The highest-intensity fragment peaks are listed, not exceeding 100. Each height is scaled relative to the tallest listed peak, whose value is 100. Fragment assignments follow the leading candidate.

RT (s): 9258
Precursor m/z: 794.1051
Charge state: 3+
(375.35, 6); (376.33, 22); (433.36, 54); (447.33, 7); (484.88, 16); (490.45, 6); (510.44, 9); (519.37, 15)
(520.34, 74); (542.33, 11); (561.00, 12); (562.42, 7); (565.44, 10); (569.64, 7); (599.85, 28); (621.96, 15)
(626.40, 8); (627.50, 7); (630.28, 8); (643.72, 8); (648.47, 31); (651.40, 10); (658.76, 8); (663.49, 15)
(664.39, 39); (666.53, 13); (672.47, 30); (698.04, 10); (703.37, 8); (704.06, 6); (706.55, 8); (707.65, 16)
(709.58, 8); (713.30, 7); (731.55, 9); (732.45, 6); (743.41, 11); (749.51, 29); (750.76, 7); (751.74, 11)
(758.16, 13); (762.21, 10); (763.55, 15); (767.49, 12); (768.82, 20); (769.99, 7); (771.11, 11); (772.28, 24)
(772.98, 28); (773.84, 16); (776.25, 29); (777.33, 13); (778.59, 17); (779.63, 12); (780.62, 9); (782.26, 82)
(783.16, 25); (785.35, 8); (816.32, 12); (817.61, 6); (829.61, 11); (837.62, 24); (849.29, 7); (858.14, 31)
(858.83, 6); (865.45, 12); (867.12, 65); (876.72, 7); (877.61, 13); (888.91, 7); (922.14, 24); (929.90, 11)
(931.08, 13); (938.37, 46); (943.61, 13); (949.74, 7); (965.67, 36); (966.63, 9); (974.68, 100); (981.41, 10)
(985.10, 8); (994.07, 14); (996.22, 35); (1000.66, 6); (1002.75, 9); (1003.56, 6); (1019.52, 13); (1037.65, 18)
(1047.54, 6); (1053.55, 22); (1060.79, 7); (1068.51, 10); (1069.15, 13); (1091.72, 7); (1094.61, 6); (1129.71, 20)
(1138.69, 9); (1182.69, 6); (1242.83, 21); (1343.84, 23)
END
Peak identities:
376.33 y1+
433.36 y2+
520.34 y3+
648.47 y4+
749.51 y5+
375.35 y5++
877.61 y6+
1037.65 y7+
519.37 y7++
1138.69 y8+
626.40 y9++
858.14 y13++
666.53 b4+
829.61 b5+
943.61 b6+
1000.66 b7+
1129.71 b8+
565.44 b8++
1242.83 b9+
621.96 b9++
1343.84 b10+
672.47 b10++
867.12 b13++
931.08 b14++
974.68 b15++
1019.52 y7-H2O+
663.49 b10-H2O++
743.41 b11-H2O++
922.14 b14-H2O++
965.67 b15-H2O++
994.07 b16-H2O++
Match: [TMT6plex]-PLLLYNGELTC[Carbamidomethyl]QTQSGK[TMT6plex] - near certain
Modified residues: a TMT 6/10/11-plex tag on the N-terminus, carbamidomethylation on C11 and a TMT 6/10/11-plex tag on K17; Elemental formula: C99[13C]8H176N24[15N]2O32S; Calculated monoisotopic mass: 2379.2874 Da; Precursor error: +2.6 ppm; Intensity explained: 45%; Cleavages seen: 13 of 16; Protein match: WD repeat-containing protein 19 (WDR19, Q8NEZ3); Residues: 610-626; Precursor neutral mass: 2379.293 Da; Stretches of unproven order: P1-L4

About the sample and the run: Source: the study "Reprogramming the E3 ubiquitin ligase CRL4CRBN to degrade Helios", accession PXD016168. Derived from Homo sapiens. Conditions of this sample: run type: fraction series; strain: Jurkat; material: cells; health: T-cell acute lymphoblastic leukemia cell line; time: 4 hours; tmt channels: vehicle (DMSO) x3, ALV1 1 µM, ALV2 1 µM; fraction: 17. The digesting enzyme was trypsin. These are CID spectra acquired on Orbitrap Fusion Lumos. Low-resolution MS/MS; allow 0.5 m/z on fragment masses.